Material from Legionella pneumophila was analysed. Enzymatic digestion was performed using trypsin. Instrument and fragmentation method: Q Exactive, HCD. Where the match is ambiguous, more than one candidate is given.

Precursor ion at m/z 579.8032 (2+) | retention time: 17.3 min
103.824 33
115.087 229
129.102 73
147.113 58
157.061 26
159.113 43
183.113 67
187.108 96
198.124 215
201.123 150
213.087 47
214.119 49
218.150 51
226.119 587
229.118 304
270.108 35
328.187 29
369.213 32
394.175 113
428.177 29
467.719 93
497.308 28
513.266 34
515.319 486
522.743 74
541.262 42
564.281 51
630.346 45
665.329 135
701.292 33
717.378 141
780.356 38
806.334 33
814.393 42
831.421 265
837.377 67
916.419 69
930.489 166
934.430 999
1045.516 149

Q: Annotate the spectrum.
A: 147.11 [y1+ +K], 218.15 [y2+ +A], 515.32 [y5+ +PSL], 630.35 [y6+ +D], 717.38 [y7+ +S], 831.42 [y8+ +N], 930.49 [y9+ +V], 1045.52 [y10+ +D], 229.12 [b2+ +ID], 328.19 [b3+ +V], 129.10 [y1-H2O+], 497.31 [y5-H2O+], 814.39 [y8-NH3+], 201.12 [a2+], 369.21 [internal PSLA]

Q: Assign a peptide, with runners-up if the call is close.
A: IDVNSDPSLAK
Est. probability: 0.99

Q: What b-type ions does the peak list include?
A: b2 and b3.

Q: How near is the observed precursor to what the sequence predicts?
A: The error is -0.8 ppm relative to the theoretical m/z of 579.8037.

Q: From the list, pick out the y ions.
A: y1, y2, y5, y6, y7, y8, y9 and y10.

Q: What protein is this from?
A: LPS-assembly lipoprotein LptE (lptE, A0A2S6EZ63), residues 61 to 71.